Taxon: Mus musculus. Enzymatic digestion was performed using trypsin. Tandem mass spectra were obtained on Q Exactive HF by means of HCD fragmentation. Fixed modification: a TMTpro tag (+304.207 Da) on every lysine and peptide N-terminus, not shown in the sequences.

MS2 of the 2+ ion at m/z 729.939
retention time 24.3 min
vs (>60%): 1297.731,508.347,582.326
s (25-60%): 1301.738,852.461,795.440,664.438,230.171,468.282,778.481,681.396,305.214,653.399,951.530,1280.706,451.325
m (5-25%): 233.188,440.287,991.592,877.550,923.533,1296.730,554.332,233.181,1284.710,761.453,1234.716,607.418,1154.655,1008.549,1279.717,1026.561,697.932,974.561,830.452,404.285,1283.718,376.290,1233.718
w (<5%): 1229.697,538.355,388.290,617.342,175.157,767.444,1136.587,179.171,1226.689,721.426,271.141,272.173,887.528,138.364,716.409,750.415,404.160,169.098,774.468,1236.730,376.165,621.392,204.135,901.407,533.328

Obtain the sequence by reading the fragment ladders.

The precursor is at m/z 729.939, its charge is 2+, and its neutral mass is 1457.863 Da.

y series read C-terminus first; origin at water plus a proton (19.018):
y1 451.325: +432.307 = K(+304.21)
y2 508.347: +57.022 = G
y3 607.418: +99.071 = V
y4 664.438: +57.020 = G
y5 778.481: +114.043 = N
y6 877.550: +99.069 = V
y7 991.592: +114.042 = N
The whole peptide (MH+) lies 467.28 above the last y ion, matching Y with the terminal +304.21

From a start of one proton (1.007), the b ions read from the N-terminal end:
b1 468.282: +467.275 = Y with the terminal +304.21
b2 582.326: +114.044 = N
b3 681.396: +99.070 = V
b4 795.440: +114.044 = N
b5 852.461: +57.021 = G
b6 951.530: +99.069 = V
b7 1008.549: +57.019 = G
(MH+ - H2O) less the final b ion: 432.31 = K(+304.21)

The matched peptide is YNVNGVGK, calculated mass 1457.849 Da.

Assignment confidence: near certain, 99%
Marked peaks: [(271.14, "internal VNG"), (440.29, "a1"), (451.33, "y1"), (468.28, "b1"), (508.35, "y2"), (554.33, "a2"), (582.33, "b2"), (607.42, "y3"), (653.40, "a3"), (664.44, "y4"), (681.40, "b3"), (721.43, "prec-NH3(2+)"), (761.45, "y5-NH3"), (767.44, "a4"), (778.48, "y5"), (795.44, "b4"), (852.46, "b5"), (877.55, "y6"), (923.53, "a6"), (951.53, "b6"), (974.56, "y7-NH3"), (991.59, "y7"), (1008.55, "b7")]